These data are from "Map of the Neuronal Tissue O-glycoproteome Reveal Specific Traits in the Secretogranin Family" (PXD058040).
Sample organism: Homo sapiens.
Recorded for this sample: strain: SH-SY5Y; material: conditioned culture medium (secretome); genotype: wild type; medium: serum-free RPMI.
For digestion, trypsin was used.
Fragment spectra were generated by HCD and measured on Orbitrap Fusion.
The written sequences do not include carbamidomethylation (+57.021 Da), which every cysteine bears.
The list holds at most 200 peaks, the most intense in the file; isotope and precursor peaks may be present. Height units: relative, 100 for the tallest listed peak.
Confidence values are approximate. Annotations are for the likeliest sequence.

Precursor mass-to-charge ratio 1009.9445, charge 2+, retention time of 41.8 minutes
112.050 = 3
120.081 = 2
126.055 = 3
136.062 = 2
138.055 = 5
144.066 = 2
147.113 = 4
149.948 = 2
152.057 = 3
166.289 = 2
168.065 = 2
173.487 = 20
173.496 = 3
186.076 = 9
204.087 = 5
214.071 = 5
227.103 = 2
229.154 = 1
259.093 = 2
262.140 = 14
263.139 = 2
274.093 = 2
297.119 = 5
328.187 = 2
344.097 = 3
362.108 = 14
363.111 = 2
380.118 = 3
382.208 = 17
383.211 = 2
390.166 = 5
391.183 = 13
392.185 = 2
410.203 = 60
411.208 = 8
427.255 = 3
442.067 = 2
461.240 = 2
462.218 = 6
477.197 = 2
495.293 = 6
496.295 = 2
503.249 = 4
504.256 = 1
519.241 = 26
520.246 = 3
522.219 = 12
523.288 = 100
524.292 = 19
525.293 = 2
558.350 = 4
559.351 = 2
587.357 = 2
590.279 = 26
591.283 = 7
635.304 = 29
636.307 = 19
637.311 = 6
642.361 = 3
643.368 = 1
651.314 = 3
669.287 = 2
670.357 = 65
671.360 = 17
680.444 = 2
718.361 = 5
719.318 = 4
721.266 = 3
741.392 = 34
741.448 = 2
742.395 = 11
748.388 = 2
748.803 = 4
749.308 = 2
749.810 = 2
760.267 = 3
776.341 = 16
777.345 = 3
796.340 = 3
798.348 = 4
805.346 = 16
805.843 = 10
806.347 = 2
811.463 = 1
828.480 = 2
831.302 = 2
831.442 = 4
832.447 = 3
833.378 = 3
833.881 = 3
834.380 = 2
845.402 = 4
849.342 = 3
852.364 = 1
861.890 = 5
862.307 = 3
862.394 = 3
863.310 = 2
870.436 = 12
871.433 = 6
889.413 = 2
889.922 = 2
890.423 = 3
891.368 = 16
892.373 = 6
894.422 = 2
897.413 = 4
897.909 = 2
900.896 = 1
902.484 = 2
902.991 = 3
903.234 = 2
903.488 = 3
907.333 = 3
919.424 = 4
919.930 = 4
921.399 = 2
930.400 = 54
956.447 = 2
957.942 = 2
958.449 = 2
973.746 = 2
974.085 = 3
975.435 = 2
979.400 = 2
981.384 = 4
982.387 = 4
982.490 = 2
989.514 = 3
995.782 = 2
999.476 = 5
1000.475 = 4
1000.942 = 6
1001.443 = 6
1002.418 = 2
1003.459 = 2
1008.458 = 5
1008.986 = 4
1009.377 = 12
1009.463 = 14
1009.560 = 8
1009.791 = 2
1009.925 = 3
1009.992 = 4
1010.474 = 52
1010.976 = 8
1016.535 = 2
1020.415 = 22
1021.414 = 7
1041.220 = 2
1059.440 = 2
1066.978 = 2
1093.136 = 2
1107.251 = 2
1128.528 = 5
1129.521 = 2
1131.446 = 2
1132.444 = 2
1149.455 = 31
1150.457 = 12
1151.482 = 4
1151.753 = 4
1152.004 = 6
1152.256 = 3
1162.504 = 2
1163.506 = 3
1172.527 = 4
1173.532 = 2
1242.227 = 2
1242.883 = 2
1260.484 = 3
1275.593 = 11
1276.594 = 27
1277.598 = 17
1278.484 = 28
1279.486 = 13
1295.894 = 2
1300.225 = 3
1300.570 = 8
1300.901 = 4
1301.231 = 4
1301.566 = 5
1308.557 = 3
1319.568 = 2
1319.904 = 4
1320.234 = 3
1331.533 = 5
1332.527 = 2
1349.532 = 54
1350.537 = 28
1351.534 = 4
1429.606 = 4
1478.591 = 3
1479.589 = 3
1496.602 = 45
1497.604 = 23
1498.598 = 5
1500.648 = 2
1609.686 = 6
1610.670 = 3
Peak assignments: y_1 +K at 147.113 | y_2 +D at 262.140 | y_3 +E at 391.183 | y_4 +A at 462.218 | y_5 +G at 519.241 | y_6 +A at 590.279 | y_7 +E at 719.318 | y_8 +G at 776.341 | y_9 +D at 891.368 | y_10 +E at 1020.415 | y_11 +E at 1149.455 | y_13 +AE at 1349.532 | y_14 +F at 1496.602 | y_14^2 at 748.803 | y_15 +L at 1609.686 | y_15^2 at 805.346 | y_16^2 +L at 861.890 | y_17^2 +A at 897.413 | b_3 +[-17.0265]-QNA at 297.119 | b_4 +L at 410.203 | b_5 +L at 523.288 | b_6 +F at 670.357 | b_7 +A at 741.392 | b_8 +E at 870.436 | b_9 +E at 999.476 | b_10 +E at 1128.528 | b_12 +DG at 1300.570 | b_13 +E at 1429.606 | b_14 +A at 1500.648 | y_11-H2O at 1131.446 | y_12-H2O at 1260.484 | y_13-H2O at 1331.533 | y_14-H2O at 1478.591 | y_15-H2O^2 at 796.340 | a_4 at 382.208 | a_5 at 495.293 | a_6 at 642.361 | parent-H2O^2 at 1000.942 | internal EE at 259.093 | internal LFAE at 461.240 | internal FAEE at 477.197 | immonium F at 120.081 | a_4 isotope at 383.211 | y_3 isotope at 392.185 | b_4 isotope at 411.208 | a_5 isotope at 496.295 | y_5 isotope at 520.246 | b_5 isotope at 524.292 | b_5 2nd isotope at 525.293 | y_6 isotope at 591.283 | a_6 isotope at 643.368 | b_6 isotope at 671.360 | b_7 isotope at 742.395 | y_14^2 isotope at 749.308 | y_14^2 2nd isotope at 749.810 | y_8 isotope at 777.345 | y_15^2 isotope at 805.843 | y_15^2 2nd isotope at 806.347 | y_16^2 isotope at 862.394 | b_8 isotope at 871.433 | y_9 isotope at 892.373 | y_17^2 isotope at 897.909 | b_9 isotope at 1000.475 | parent-H2O^2 isotope at 1001.443 | y_10 isotope at 1021.414 | y_11-H2O isotope at 1132.444 | y_11 isotope at 1150.457 | b_12 isotope at 1301.566 | y_13-H2O isotope at 1332.527 | y_13 isotope at 1350.537 | y_13 2nd isotope at 1351.534 | y_14-H2O isotope at 1479.589 | y_14 isotope at 1497.604 | y_14 2nd isotope at 1498.598
Potential peptides:
1) [-17.0265]-QNALLFAEEEDGEAGAEDK (confidence 0.99)
Modifications: cyclisation to pyroglutamate on the N-terminus; Formula: C85H127N21O36; Calculated mass: 2017.8753 Da; Protein match: Neurosecretory protein VGF (VGF, O15240); Residues the ladder does not order: Q1-N2